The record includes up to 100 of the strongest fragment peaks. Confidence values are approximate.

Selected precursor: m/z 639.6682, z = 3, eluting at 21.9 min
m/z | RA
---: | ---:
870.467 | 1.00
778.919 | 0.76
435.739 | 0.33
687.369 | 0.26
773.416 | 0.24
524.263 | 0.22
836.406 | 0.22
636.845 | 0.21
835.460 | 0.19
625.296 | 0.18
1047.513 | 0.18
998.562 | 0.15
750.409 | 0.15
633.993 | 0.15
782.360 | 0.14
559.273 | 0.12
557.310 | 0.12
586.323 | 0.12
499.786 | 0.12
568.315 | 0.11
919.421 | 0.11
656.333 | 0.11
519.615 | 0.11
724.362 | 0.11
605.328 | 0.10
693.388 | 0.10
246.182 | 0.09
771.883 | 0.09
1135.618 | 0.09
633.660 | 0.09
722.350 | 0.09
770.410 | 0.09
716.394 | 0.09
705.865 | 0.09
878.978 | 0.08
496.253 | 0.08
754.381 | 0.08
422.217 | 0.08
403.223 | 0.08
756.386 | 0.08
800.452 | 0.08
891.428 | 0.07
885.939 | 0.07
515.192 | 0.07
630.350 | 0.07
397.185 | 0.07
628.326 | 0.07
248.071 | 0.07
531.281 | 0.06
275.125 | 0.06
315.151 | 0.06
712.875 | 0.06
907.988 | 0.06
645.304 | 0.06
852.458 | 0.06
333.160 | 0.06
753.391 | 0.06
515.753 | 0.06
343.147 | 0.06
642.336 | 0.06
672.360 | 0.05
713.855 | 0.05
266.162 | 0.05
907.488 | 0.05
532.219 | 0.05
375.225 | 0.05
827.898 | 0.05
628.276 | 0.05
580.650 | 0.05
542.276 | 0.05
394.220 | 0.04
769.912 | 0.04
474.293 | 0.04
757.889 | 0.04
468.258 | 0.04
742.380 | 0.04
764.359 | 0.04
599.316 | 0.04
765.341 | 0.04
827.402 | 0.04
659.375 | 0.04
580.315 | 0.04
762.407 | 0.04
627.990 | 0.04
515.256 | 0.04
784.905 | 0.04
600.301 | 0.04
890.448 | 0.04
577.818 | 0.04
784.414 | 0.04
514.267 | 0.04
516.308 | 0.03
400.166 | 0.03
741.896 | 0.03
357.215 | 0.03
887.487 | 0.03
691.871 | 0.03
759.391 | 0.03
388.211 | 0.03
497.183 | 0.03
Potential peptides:
  CGSLGNIHHKPGGGQVEVK, secure
PTMs: none
Elemental formula: C81H133N27O25S
Monoisotopic mass: 1915.9687 Da
Protein match: Microtubule-associated protein tau (MAPT, P10636)
Organism: Homo sapiens
Order not shown by the fragments: G14-Q15
Assigned peaks:
m/z 246.182: y2
m/z 248.071: b3
m/z 266.162: int. HK
m/z 275.125: int. HH
m/z 343.147: b4-H2O
m/z 357.215: y3-H2O
m/z 375.225: y3
m/z 388.211: int. IHH
m/z 397.185: int. PGGGQ
m/z 400.166: b5-H2O
m/z 403.223: int. HHK
m/z 422.217: int. GNIH
m/z 435.739: y9^2
m/z 474.293: y4
m/z 496.253: int. PGGGQV
m/z 499.786: y10^2
m/z 515.192: b6-NH3
m/z 515.256: b10-H2O^2
m/z 515.753: b10-NH3^2
m/z 516.308: int. IHHK
m/z 524.263: b10^2
m/z 532.219: b6
m/z 557.310: y16^3
m/z 568.315: y11^2
m/z 586.323: y17^3
m/z 605.328: y18^3
m/z 628.276: b7-NH3
m/z 628.326: y12-NH3^2
m/z 633.660: precursor-H2O^3
m/z 633.993: precursor-NH3^3
m/z 636.845: y12^2
m/z 645.304: b7
m/z 659.375: y6
m/z 693.388: y13^2
m/z 716.394: y7
m/z 722.350: b15^2
m/z 741.896: y14-NH3^2
m/z 750.409: y14^2
m/z 756.386: y8-NH3
m/z 764.359: b8-H2O
m/z 765.341: b8-NH3
m/z 769.912: y15-H2O^2
m/z 770.410: y15-NH3^2
m/z 771.883: b16^2
m/z 773.416: y8
m/z 778.919: y15^2
m/z 782.360: b8
m/z 827.402: b17-H2O^2
m/z 827.898: b17-NH3^2
m/z 835.460: y16^2
m/z 836.406: b17^2
m/z 852.458: y9-H2O
m/z 870.467: y9
m/z 878.978: y17^2
m/z 885.939: b18^2
m/z 891.428: a9
m/z 907.488: y18^2
m/z 907.988: y18^2 M+1
m/z 919.421: b9
m/z 998.562: y10
m/z 1047.513: b10
m/z 1135.618: y11

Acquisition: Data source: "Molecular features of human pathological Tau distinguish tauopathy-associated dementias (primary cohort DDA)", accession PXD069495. Organism(s): Homo sapiens. Sample conditions: material: cerebral cortex; clinical group: Alzheimer disease; extract: sarkosyl-insoluble fraction. Cleavage enzyme: trypsin. The experiment used timsTOF Pro as its mass spectrometer.